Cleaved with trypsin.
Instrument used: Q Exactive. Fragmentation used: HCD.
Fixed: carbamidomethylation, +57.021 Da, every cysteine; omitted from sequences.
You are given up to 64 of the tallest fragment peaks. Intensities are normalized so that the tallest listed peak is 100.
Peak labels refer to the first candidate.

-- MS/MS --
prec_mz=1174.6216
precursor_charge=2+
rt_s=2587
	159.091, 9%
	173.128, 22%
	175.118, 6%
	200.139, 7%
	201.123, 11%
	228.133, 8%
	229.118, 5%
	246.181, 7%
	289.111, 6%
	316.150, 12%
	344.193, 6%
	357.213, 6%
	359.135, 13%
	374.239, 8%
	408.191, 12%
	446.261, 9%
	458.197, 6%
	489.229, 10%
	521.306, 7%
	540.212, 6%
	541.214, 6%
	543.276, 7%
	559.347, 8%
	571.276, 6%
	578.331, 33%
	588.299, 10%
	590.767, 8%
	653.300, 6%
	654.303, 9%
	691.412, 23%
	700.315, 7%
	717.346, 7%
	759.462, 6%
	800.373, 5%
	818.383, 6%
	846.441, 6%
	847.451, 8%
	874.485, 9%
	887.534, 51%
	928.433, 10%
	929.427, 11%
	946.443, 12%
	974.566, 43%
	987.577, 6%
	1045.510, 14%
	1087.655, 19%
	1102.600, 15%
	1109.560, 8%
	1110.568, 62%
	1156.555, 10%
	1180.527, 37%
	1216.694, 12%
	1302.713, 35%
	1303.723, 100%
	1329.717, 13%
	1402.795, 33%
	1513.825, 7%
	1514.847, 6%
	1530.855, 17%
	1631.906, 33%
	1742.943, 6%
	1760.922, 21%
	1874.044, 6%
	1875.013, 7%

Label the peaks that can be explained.
246.181 [y2]; 374.239 [y3]; 521.306 [y4]; 578.331 [y5]; 691.412 [y6]; 887.534 [y8]; 974.566 [y9]; 1087.655 [y10]; 1216.694 [y11]; 1303.723 [y12]; 1402.795 [y13]; 1530.855 [y14]; 1631.906 [y15]; 1760.922 [y16]; 1874.044 [y17]; 588.299 [b6]; 717.346 [b7]; 818.383 [b8]; 946.443 [b9]; 1045.510 [b10]; 357.213 [y3-NH3]; 1513.825 [y14-NH3]; 1742.943 [y16-H2O]; 571.276 [b6-NH3]; 700.315 [b7-NH3]; 800.373 [b8-H2O]; 928.433 [b9-H2O]; 929.427 [b9-NH3]; 173.128 [internal LS-CO]; 200.139 [internal NL-CO]; 201.123 [internal LS]; 228.133 [internal NL]; 289.111 [internal SSN]; 316.150 [internal VSE]

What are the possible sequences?
VSSSNLETQVSELSPVLGFQVK
Estimated confidence: almost certain, 99%
Could also be: nothing close

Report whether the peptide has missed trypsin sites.
No, none.

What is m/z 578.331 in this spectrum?
The annotation at m/z 578.331 is y5, which stands for the last 5 residues (GFQVK), charge 1+.